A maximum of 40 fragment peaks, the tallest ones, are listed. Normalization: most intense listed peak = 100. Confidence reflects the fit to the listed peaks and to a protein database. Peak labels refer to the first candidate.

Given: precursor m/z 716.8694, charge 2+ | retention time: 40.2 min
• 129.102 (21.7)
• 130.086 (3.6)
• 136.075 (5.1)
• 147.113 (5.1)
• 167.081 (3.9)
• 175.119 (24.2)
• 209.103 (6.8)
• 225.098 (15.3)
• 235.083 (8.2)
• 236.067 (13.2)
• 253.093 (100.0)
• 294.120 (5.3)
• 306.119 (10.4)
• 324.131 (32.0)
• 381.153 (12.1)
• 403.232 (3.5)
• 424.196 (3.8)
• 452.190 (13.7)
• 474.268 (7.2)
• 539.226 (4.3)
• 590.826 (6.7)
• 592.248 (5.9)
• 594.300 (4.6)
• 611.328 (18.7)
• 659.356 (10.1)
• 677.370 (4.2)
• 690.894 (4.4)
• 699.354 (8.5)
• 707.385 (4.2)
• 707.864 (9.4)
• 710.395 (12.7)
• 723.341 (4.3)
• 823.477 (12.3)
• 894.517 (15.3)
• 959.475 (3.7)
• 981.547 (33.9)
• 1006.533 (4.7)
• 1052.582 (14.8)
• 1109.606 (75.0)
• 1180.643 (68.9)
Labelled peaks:
- 175.12: y(1) +R
- 403.23: y(3) +LD
- 474.27: y(4) +A
- 611.33: y(5) +H
- 710.40: y(6) +V
- 823.48: y(7) +L
- 894.52: y(8) +A
- 981.55: y(9) +S
- 1052.58: y(10) +A
- 1109.61: y(11) +G
- 1180.64: y(12) +A
- 590.83: y(12)^2
- 659.36: y(13)^2 +H
- 253.09: b(2) +DH
- 324.13: b(3) +A
- 381.15: b(4) +G
- 452.19: b(5) +A
- 539.23: b(6) +S
- 723.34: b(8) +AL
- 959.48: b(10) +VH
- 594.30: y(5)-NH3
- 235.08: b(2)-H2O
- 306.12: b(3)-H2O
- 592.25: b(7)-H2O
- 225.10: a(2)
- 424.20: a(5)
- 707.86: prec-H2O^2
- 209.10: internal HA
Top candidate: DHAGASALVHALDR
How sure: 99%
Monoisotopic mass: 1431.7219 Da; Explained intensity: 86%; Bond coverage: 12 of 13; Protein: Ankyrin repeat domain 34A (Ankrd34a, B2RW11); Protein positions: 108-121; Taxon: Mus musculus; Precursor neutral mass: 1431.724 Da; Order not shown by the fragments: L12-D13

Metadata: Sample origin: Mus musculus. Sample conditions: strain: C57; material: sensorimotor cortex homogenate; treatment: alpha-synuclein preformed fibrils; time: 3 months post-injection; extract: phosphopeptide enrichment (PolyMAC). Enzyme: trypsin. MS/MS on Orbitrap Fusion Lumos, fragmentation by HCD.